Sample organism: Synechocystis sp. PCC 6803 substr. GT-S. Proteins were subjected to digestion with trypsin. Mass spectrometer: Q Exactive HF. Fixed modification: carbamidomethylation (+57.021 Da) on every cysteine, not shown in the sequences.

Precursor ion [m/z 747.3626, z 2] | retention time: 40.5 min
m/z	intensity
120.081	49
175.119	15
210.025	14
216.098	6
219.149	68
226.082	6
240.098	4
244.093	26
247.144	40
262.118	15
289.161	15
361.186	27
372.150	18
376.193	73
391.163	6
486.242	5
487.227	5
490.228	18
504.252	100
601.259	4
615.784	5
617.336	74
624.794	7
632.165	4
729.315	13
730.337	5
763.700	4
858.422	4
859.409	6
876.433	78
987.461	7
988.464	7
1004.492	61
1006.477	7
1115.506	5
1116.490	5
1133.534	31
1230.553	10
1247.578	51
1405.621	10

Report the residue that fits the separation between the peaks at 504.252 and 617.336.
Between the peaks lies a gap of 113.084, matching leucine or isoleucine (L/I), for which the residue mass is 113.084.

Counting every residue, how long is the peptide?
Length: 12 residues.

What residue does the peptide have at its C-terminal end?
R = arginine.

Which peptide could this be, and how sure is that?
{"VFNEQQMIQSNR": "near certain"}

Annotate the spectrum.
y4 (504.252), y7 (876.433), y5 (617.336), y3 (376.193), a2 (219.149), y8 (1004.492), y10 (1247.578), Imm-F (120.081), b2 (247.144), y9 (1133.534), b3 (361.186), int(NE) (244.093), int(NEQ) (372.150), b4 (490.228), int(FN) (262.118), y2 (289.161), y1 (175.119), b6-NH3 (729.315), y10-NH3 (1230.553), y8-NH3 isotope (988.464), y8-NH3 (987.461), int(QS) (216.098), int(NE-H2O) (226.082), y7-NH3 (859.409), int(FNE) (391.163), y4-NH3 (487.227), y10-NH3++ (615.784), y4-H2O (486.242), b5-NH3 (601.259), y7-H2O (858.422)

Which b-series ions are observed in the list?
b2, b3 and b4.

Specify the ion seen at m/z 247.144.
m/z: 247.144 | Ion: b2 | Description: the first 2 residues (VF), charge 1+

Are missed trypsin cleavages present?
Zero.

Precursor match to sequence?
By calculation the m/z is 747.3619, which means an error of +0.9 ppm.